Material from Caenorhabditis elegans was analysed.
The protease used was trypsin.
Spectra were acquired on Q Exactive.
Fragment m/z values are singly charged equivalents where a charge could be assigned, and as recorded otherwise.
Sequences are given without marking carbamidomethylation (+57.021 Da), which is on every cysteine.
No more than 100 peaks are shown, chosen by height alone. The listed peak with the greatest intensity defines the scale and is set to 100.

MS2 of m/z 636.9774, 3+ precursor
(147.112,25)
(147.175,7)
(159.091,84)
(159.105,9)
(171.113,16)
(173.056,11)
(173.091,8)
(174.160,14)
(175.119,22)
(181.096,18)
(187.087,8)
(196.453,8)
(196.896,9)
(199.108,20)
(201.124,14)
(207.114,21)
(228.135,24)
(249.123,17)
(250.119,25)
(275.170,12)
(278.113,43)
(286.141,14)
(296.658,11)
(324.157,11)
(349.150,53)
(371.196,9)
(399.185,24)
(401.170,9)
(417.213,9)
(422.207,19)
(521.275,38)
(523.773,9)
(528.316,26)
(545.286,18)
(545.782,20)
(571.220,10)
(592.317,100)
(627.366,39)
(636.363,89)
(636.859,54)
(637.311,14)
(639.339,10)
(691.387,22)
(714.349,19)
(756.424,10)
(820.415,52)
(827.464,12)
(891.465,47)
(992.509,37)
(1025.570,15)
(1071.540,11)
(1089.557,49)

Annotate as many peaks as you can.
147.112 -> y1; 275.170 -> y3; 422.207 -> y4; 521.275 -> y5; 592.317 -> y6; 296.658 -> y6^2; 691.387 -> y7; 820.415 -> y8; 891.465 -> y9; 992.509 -> y10; 1089.557 -> y11; 545.286 -> y11^2; 173.056 -> b2; 286.141 -> b3; 201.124 -> y2-NH3; 528.316 -> y6-CH4SO; 756.424 -> y8-CH4SO; 827.464 -> y9-CH4SO; 1025.570 -> y11-CH4SO; 1071.540 -> y11-H2O; 171.113 -> internal VA; 173.091 -> internal TA; 181.096 -> internal PT-H2O; 199.108 -> internal PT; 228.135 -> internal IN; 250.119 -> internal NY-CO; 278.113 -> internal NY; 349.150 -> internal NYA; 399.185 -> internal PTAE; 159.091 -> Imm-W

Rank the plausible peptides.
  GDINYAWPTAEVAVM[Oxidation]GAK (0.99)

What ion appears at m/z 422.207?
The signal at m/z 422.207 corresponds to y4, namely the last 4 residues (MGAK), charge 1+.

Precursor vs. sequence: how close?
The computed m/z is 636.9769; the error is therefore +0.8 ppm.

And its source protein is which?
Propionyl-CoA carboxylase beta chain, mitochondrial (pccb-1, Q20676), residues 445 to 462.

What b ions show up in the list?
b2 and b3.